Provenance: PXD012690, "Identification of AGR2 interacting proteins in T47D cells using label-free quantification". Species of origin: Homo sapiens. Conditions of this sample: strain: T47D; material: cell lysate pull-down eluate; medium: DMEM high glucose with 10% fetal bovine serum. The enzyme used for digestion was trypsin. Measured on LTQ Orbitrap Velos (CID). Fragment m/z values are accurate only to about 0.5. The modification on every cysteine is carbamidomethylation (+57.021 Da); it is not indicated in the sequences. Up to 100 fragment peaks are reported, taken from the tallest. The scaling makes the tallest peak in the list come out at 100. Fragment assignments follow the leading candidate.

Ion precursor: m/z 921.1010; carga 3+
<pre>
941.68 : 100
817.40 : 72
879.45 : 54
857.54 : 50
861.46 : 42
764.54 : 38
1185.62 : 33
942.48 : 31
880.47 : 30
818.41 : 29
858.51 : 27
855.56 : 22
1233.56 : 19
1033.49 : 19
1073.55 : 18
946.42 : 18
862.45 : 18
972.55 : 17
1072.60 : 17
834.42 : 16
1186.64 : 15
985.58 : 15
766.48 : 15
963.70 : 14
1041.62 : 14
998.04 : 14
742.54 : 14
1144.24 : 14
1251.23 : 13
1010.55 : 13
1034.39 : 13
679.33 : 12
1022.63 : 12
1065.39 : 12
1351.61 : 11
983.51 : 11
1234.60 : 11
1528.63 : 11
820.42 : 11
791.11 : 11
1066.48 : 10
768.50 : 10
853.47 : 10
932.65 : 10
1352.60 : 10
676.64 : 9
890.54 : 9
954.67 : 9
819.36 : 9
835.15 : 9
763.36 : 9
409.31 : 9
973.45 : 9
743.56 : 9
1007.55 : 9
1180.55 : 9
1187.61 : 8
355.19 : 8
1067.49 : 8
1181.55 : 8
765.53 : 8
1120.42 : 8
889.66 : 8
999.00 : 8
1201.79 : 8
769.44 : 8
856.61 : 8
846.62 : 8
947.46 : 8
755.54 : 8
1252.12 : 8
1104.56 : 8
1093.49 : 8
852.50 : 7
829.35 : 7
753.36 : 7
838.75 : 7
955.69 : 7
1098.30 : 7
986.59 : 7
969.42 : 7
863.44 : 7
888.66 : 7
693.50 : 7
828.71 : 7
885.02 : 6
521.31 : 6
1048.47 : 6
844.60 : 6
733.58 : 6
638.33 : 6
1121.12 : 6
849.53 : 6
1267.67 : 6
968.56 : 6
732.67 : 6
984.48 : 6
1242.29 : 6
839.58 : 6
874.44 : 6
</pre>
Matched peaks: 521.31 y4; 817.40 y7 +PAQ; 409.31 y7++; 946.42 y8 +E; 1033.49 y9 +S; 1180.55 y10 +F; 1267.67 y11 +S; 764.54 y13++ +PY; 829.35 y14++ +E; 941.68 y16++ +PQ; 998.04 y17++ +L; 1041.62 y18++ +S; 1098.30 y19++ +L; 679.33 b6; 766.48 b7 +S; 879.45 b8 +L; 1104.56 b10 +PQ; 1233.56 b11 +E; 791.11 b14++ +PYS; 972.55 b17++ +FSE; 1120.42 b20++ +PAQ; 861.46 b8-H2O; 855.56 b15-H2O++; 818.41 y7 M+1; 880.47 b8 M+1; 947.46 y8 M+1; 1034.39 y9 M+1; 1234.60 b11 M+1
Interpretation: NHNSLLSLPQEPYSFSEPAQQAM[Oxidation]R at M+1
Confidence in the match: highly likely
Modified residues: oxidation on M23 | Calculated mass: 2759.2973 Da | Bonds covered: 12 of 23 | Protein's organism: Homo sapiens | Precursor neutral mass: 2760.281 Da (M+1 peak) | Order not shown by the fragments: N1-L5, P9-Q10, P12-Y13, P18-Q20, Q21-R24